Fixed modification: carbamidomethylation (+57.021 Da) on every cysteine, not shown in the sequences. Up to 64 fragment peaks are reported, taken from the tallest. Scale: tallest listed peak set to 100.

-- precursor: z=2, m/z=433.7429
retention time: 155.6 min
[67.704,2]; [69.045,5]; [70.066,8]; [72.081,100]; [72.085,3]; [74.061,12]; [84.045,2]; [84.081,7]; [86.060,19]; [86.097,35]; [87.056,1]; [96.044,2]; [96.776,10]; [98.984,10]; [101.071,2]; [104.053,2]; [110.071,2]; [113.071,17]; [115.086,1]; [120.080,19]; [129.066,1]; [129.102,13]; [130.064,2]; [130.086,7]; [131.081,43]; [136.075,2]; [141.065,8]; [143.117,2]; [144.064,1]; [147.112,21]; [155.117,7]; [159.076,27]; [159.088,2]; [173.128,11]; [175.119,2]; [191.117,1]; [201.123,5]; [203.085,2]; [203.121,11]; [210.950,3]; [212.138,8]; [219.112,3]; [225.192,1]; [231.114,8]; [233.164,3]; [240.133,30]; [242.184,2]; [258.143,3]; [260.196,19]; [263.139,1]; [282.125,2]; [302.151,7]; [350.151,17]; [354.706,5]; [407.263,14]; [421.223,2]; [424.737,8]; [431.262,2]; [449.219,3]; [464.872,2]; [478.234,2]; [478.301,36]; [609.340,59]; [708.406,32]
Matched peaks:
72.081: imm. V
74.061: imm. T
84.081: imm. K-NH3
86.097: imm. L/I
104.053: imm. M
120.080: imm. F
129.102: y1-H2O
130.086: y1-NH3
131.081: a2
141.065: b2-H2O
147.112: y1
159.076: b2
173.128: internal-TV-CO
191.117: internal-AF-CO
201.123: internal-TV
203.085: internal-MA
203.121: internal-VM-CO
219.112: internal-AF
231.114: internal-VM
240.133: b3-H2O
242.184: y2-H2O
258.143: b3
260.196: y2
302.151: internal-VMA
350.151: internal-MAF
354.706: y6^2
407.263: y3
424.737: prec-H2O^2
449.219: internal-VMAF
478.301: y4
609.340: y5
708.406: y6
Assignment: GTVMAFLK
Est. probability: 99%
Elemental formula: C40H67N9O10S
Calculated mass: 865.4732 Da
Mass error: -2.2 ppm
Intensity explained: 82%
Measured neutral mass: 865.471 Da

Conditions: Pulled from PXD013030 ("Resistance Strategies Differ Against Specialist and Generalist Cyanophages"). Proteins were proteolysed with trypsin. Mass spectrometer Q Exactive, fragmentation HCD.